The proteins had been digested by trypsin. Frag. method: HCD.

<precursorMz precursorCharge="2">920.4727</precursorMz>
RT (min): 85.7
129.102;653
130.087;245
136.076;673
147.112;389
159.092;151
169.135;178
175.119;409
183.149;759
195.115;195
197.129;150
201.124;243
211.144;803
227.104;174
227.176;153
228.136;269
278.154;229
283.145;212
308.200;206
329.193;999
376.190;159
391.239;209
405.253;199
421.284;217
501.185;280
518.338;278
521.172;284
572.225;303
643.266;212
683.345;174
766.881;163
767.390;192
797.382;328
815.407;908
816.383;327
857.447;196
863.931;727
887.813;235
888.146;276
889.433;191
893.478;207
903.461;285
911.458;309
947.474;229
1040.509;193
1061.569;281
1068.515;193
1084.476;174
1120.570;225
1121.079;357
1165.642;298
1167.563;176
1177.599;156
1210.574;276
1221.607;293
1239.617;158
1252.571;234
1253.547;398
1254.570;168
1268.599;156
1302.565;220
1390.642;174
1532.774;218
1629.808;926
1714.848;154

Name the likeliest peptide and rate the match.
LPPPVDC[+57.0215]PAPLYELMK 99%

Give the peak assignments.
147.112  y1
278.154  y2
391.239  y3
683.345  y5
893.478  y7
1061.569  y9
1221.607  y10
1532.774  y13
766.881  y13^2+
1629.808  y14
815.407  y14^2+
863.931  y15^2+
211.144  b2
308.200  b3
405.253  b4
947.474  b9
129.102  y1-H2O
130.087  y1-NH3
183.149  a2
911.458  precursor-H2O^2+
169.135  int(PV-CO)
195.115  int(PP)
197.129  int(PV)
136.076  Y immonium